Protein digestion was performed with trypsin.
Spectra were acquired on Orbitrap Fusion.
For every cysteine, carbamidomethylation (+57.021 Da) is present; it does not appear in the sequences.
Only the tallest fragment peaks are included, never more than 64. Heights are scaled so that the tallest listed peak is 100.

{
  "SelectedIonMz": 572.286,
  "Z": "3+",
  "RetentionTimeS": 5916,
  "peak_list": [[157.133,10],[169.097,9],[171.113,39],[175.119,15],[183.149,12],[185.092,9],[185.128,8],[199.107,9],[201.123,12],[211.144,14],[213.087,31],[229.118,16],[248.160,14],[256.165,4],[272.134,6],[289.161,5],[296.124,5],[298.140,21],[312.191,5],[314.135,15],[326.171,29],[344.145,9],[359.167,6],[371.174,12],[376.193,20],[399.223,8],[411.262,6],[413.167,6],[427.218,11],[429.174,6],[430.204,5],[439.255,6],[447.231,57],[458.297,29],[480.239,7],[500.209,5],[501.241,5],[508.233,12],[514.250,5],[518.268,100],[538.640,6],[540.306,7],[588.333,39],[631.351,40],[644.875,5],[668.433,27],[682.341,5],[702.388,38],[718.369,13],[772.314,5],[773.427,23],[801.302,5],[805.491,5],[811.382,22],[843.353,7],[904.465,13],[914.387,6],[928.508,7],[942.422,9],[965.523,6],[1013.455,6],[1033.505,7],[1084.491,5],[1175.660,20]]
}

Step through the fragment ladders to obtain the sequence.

The precursor has m/z 572.286 and charge 3+, which gives a neutral mass of 1713.836 Da.

Reading the y ions from the C-terminus, with water plus a proton (19.018) as the start:
y1 175.119: +156.101 = R
y2 289.161: +114.042 = N
y3 376.193: +87.032 = S
y4 447.231: +71.038 = A
y5 518.268: +71.037 = A
y6 631.351: +113.083 = L/I
y7 702.388: +71.037 = A
y8 773.427: +71.039 = A
y9 904.465: +131.038 = M
y10 1033.505: +129.040 = E
How far from the last y ion to MH+? 681.34 = residues not identified by this step

Starting from a proton (1.007), the b series reads from the N-terminus:
b2 171.113: +170.106 = perhaps A + V, or G + L/I (order unknown)
b4 399.223: +228.110 = perhaps D + L/I, or E + V, or M + P (order unknown)
b5 514.250: +115.027 = D
b7 682.341: +168.091 = perhaps A + P (order unknown)
b8 811.382: +129.041 = E
b9 942.422: +131.040 = M
b10 1013.455: +71.033 = A
b11 1084.491: +71.036 = A

The steps fix <gap 170.106><gap 228.110>D<gap 168.091>EMAALAASNR, where a mass stands for residues that they leave open. Each L may be isoleucine.

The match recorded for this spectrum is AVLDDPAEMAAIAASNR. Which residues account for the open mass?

170.106: AV, 170.106 by calculation
228.110: LD, 228.111 by calculation
168.091: PA, 168.090 by calculation
Whole peptide: calculated 1713.836 Da, measured 1713.836.

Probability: 99%
Explained peaks:
m/z 157.133: internal AI-CO
m/z 169.097: internal PA
m/z 171.113: b2
m/z 175.119: y1
m/z 185.092: internal DP-CO
m/z 185.128: internal AI
m/z 201.123: internal LD-CO
m/z 213.087: internal DP
m/z 229.118: internal LD
m/z 256.165: internal AAI
m/z 272.134: y2-NH3
m/z 289.161: y2
m/z 298.140: internal PAE
m/z 344.145: internal LDD
m/z 359.167: y3-NH3
m/z 376.193: y3
m/z 399.223: b4
m/z 413.167: internal DPAE
m/z 430.204: y4-NH3
m/z 447.231: y4
m/z 501.241: y5-NH3
m/z 514.250: b5
m/z 518.268: y5
m/z 631.351: y6
m/z 682.341: b7
m/z 702.388: y7
m/z 773.427: y8
m/z 811.382: b8
m/z 904.465: y9
m/z 942.422: b9
m/z 1013.455: b10
m/z 1033.505: y10
m/z 1084.491: b11
Further peaks fit a co-eluting peptide: TPDLIPLCHPLPLTK (3+, m/z 572.32): b2 199.107, y2 248.160, b3 314.135, b4 427.218, y4 458.297, b5 540.306, y6 668.433, y7 805.491, y8 965.523, y10 1175.660